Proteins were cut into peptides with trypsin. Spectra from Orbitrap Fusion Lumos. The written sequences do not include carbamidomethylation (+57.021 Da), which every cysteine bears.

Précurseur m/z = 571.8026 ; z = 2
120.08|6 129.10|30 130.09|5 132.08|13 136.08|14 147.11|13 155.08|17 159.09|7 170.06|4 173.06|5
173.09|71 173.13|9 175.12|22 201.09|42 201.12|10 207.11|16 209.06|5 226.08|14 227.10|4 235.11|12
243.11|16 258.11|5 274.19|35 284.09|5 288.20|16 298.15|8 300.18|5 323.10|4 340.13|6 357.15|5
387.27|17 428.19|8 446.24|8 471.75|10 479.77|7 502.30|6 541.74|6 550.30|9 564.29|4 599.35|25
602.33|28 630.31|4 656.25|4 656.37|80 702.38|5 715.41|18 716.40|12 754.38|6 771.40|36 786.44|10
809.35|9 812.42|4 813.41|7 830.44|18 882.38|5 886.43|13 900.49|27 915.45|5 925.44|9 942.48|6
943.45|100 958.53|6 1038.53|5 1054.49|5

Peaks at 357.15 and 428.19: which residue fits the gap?
The residue matching the gap of 71.04 is alanine (A), residue mass 71.04.

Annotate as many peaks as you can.
  175.12 y1
  226.08 b2-NH3
  243.11 b2
  274.19 y2
  340.13 b3-NH3
  357.15 b3
  428.19 b4
  446.24 y4
  602.33 y6
  715.41 y7
  786.44 y8
  900.49 y9

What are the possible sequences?
1. NQNALGVGDVR, 0.99
Likely co-fragmented peptide: AEGDDGPDVLR [z=2] - b2 201.09, b3 258.11, y2 288.20, y3 387.27, y4 502.30, y5 599.35, y6 656.37, y7 771.40, y8 886.43, y9 943.45